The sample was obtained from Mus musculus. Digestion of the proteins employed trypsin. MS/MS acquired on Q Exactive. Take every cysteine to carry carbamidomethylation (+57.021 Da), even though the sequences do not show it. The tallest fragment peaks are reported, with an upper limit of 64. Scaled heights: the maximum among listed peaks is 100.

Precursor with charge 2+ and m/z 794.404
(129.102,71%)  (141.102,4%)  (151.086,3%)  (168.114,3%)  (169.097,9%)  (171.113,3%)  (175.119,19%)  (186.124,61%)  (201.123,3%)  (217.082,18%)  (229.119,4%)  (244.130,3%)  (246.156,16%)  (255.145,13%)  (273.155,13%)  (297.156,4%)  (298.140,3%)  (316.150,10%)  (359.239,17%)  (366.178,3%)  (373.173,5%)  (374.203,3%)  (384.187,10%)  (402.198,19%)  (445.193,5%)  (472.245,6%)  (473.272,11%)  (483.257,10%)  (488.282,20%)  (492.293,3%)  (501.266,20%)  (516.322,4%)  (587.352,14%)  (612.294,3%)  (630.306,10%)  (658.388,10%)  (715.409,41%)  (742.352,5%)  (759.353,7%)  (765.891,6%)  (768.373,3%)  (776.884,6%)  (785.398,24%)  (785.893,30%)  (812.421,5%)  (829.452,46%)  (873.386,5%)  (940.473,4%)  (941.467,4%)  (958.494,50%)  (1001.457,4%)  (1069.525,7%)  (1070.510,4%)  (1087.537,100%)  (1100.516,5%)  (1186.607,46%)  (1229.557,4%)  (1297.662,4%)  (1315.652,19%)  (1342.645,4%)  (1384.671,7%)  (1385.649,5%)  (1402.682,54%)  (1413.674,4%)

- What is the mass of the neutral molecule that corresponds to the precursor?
  1586.793 Da, calculated as (m/z − 1.00728) × 2.

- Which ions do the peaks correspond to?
  175.119 = y1 +R, 246.156 = y2 +A, 359.239 = y3 +I, 488.282 = y4 +E, 587.352 = y5 +V, 658.388 = y6 +A, 715.409 = y7 +G, 829.452 = y8 +N, 958.494 = y9 +E, 1087.537 = y10 +E, 1186.607 = y11 +V, 1315.652 = y12 +E, 1402.682 = y13 +S, 765.891 = y14^2+ +K, 186.124 = b2 +GK, 273.155 = b3 +S, 402.198 = b4 +E, 501.266 = b5 +V, 630.306 = b6 +E, 759.353 = b7 +E, 873.386 = b8 +N, 1001.457 = b10 +GA, 1100.516 = b11 +V, 1229.557 = b12 +E, 1342.645 = b13 +I, 1413.674 = b14 +A, 812.421 = y8-17, 941.467 = y9-17, 1069.525 = y10-18, 1070.510 = y10-17, 1384.671 = y13-18, 1385.649 = y13-17, 168.114 = b2-18, 169.097 = b2-17, 255.145 = b3-18, 384.187 = b4-18, 483.257 = b5-18, 612.294 = b6-18, 374.203 = a4, 473.272 = a5, 785.398 = p-18^2+, 785.893 = p-17^2+, 171.113 = internal AV, 201.123 = internal EV-28, 217.082 = internal SE, 229.119 = internal EV, 298.140 = internal SEV-18, 316.150 = internal SEV, 445.193 = internal SEVE

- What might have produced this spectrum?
  GKSEVEENGAVEIAR, 0.99

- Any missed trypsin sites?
  After K2; 1 in total.

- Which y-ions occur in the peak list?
  y1, y2, y3, y4, y5, y6, y7, y8, y9, y10, y11, y12, y13 and y14.

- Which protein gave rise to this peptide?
  cAMP-dependent protein kinase type II-beta regulatory subunit (Prkar2b, P31324), residues 327 to 341.